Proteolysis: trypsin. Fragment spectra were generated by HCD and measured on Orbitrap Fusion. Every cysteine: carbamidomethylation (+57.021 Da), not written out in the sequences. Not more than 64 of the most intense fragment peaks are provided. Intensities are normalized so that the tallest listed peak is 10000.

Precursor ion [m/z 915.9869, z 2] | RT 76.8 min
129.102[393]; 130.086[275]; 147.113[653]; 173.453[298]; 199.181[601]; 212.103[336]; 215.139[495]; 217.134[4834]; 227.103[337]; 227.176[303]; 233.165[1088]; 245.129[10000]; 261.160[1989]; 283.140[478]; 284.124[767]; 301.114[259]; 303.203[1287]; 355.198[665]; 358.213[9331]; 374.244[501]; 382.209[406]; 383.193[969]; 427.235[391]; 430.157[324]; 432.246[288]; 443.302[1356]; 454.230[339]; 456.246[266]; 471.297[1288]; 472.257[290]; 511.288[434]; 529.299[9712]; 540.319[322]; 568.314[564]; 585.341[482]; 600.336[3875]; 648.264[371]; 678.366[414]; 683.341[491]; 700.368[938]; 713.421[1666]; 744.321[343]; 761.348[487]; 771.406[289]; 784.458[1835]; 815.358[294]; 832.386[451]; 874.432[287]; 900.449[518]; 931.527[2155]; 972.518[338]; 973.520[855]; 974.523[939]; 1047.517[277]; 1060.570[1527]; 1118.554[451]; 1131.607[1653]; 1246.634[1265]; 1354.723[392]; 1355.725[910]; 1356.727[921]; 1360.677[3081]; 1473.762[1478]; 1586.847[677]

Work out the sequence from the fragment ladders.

The precursor ion (m/z 915.9869, charge 2+) has a neutral mass of 1829.959 Da.

y ions: C-terminus first, starting mass water plus a proton (19.018):
y1 147.113: +128.095 = K
y? 303.203: +156.090 = possibly R, or G + V (order not shown)
y? 432.246: +129.043 = E
y? 529.299: +97.053 = P
y? 600.336: +71.037 = A
y? 713.421: +113.085 = L/I
y? 784.458: +71.037 = A
y? 931.527: +147.069 = F
y? 1060.570: +129.043 = E
y? 1131.607: +71.037 = A
y? 1246.634: +115.027 = D
y? 1360.677: +114.043 = N
y? 1473.762: +113.085 = L/I
y? 1586.847: +113.085 = L/I
The gap from the last y ion to the whole peptide (MH+) is 244.12, which corresponds to possibly F + P, or L/I + M (order not shown)

b ladder (N-terminus first), start = proton (1.007):
b2 245.129: +244.122 = possibly F + P, or L/I + M (order not shown)
b3 358.213: +113.084 = L/I
b4 471.297: +113.084 = L/I
b5 585.341: +114.044 = N
b6 700.368: +115.027 = D
b7 771.406: +71.038 = A
b8 900.449: +129.043 = E
b9 1047.517: +147.068 = F
b10 1118.554: +71.037 = A

Reading, N- to C-terminus: [244.122]LLNDAEFALAPE[156.090]K (unresolved stretches are given as masses). Read L as L or I.

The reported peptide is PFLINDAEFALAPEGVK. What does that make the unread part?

244.122 = PF (calculated 244.121)
156.090 = GV (calculated 156.090)
Peptide mass: 1829.956 Da (calculated).

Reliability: 0.99
Identified fragments: 129.102 y1-H2O | 130.086 y1-NH3 | 147.113 y1 | 199.181 int(LI-CO) | 217.134 a2 | 227.103 int(PE) | 227.176 int(LI) | 233.165 int(FL-CO) | 245.129 b2 | 261.160 int(FL) | 284.124 int(PEG) | 301.114 int(NDA) | 303.203 y3 | 358.213 b3 | 374.244 int(FLI) | 383.193 int(PEGV) | 430.157 int(NDAE) | 432.246 y4 | 443.302 a4 | 456.246 int(LIND) | 471.297 b4 | 511.288 y5-H2O | 529.299 y5 | 568.314 b5-NH3 | 585.341 b5 | 600.336 y6 | 683.341 b6-NH3 | 700.368 b6 | 713.421 y7 | 771.406 b7 | 784.458 y8 | 900.449 b8 | 931.527 y9 | 1047.517 b9 | 1060.570 y10 | 1118.554 b10 | 1131.607 y11 | 1246.634 y12 | 1360.677 y13 | 1473.762 y14 | 1586.847 y15